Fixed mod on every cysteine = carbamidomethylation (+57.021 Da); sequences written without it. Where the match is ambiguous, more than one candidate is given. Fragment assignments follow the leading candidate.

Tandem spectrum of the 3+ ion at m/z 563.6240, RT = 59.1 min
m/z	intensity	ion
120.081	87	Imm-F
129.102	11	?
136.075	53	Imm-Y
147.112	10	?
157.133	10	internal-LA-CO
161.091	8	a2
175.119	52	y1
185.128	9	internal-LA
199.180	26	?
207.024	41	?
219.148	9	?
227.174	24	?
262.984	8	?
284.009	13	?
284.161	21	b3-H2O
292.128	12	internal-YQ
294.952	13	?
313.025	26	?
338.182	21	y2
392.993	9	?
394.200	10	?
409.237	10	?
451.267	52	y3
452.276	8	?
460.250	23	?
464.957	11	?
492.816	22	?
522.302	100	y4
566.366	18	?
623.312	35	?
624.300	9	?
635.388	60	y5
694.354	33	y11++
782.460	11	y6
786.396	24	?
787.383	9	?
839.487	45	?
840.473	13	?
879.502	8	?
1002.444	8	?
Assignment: STIYQQEGFLALYR [high]
Formula: C78H117N19O23
Matched intensity: 54%
Bond coverage: 7 of 13
Source protein: Solute carrier family 25 member 43 (SLC25A43, Q8WUT9)
Protein's organism: Homo sapiens
Order taken from the database: S1-I3, Y4-G8

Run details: The specimen is from Homo sapiens. Fragmented using HCD.